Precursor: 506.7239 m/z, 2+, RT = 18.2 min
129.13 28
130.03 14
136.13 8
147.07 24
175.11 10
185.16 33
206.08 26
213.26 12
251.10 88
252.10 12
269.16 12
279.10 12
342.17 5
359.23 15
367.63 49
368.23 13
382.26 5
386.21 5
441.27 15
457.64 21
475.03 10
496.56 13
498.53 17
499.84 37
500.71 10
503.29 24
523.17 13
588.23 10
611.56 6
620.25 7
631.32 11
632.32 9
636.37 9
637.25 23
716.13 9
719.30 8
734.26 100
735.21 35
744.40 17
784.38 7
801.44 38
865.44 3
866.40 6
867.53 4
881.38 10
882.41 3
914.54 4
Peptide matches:
* MFPNSSSDK 99%
PTMs: none
Chemical formula: C42H65N11O16S
Calculated monoisotopic mass: 1011.4331 Da
Mass error: +0.1 ppm
Explained intensity: 49%
Cleavages seen: 5 of 8
From protein: SLIT-ROBO Rho GTPase-activating protein 3 (Srgap3, Q812A2)
Protein positions: 1087-1095
Organism: Mus musculus
Neutral mass: 1011.433 Da
Explained peaks: 734.26: y7, 251.10: a2, 367.63: y7++, 735.21: y7 isotope, 129.13: y1-H2O, 147.07: y1, 637.25: y6, 441.27: y8++, 523.17: y5, 279.10: b2, 881.38: y8, 620.25: y6-NH3, 866.40: b8, 867.53: b8 isotope, 882.41: y8 isotope

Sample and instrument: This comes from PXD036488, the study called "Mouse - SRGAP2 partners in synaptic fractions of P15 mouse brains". Sampled organism(s): Mus musculus. Experimental condition: strain: Swiss; material: brain synaptic membrane fraction; time: postnatal day 15; extract: co-immunoprecipitation, on-bead tryptic digest. The protease here was trypsin. Mass spectrometer: Orbitrap Fusion. Fragmentation method: HCD. Fragment masses are of low resolution, good to about 0.5 m/z.